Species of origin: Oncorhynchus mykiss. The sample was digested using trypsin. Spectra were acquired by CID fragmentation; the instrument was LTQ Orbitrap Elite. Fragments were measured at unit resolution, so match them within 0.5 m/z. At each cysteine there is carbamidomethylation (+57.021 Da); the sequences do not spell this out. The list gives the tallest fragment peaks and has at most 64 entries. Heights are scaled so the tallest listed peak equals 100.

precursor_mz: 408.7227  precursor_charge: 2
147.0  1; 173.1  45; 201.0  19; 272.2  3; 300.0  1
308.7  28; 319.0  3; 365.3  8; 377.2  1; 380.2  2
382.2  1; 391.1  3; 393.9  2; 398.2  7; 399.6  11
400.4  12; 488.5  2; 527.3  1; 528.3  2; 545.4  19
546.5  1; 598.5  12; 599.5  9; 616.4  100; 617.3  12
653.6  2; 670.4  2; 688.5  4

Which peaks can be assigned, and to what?
398.2	y3 +NHK
545.4	y4 +F
616.4	y5 +A
308.7	y5 2+
365.3	y6 2+ +L
201.0	b2 +SL
272.2	b3 +A
670.4	b6 +FNH
173.1	a2
399.6	precursor-H2O 2+
546.5	y4 M+1
617.3	y5 M+1

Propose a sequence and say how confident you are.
{"SLAFNHK": "99%"}

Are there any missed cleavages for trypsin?
Missed cleavages: none.

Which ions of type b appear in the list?
b2, b3 and b6.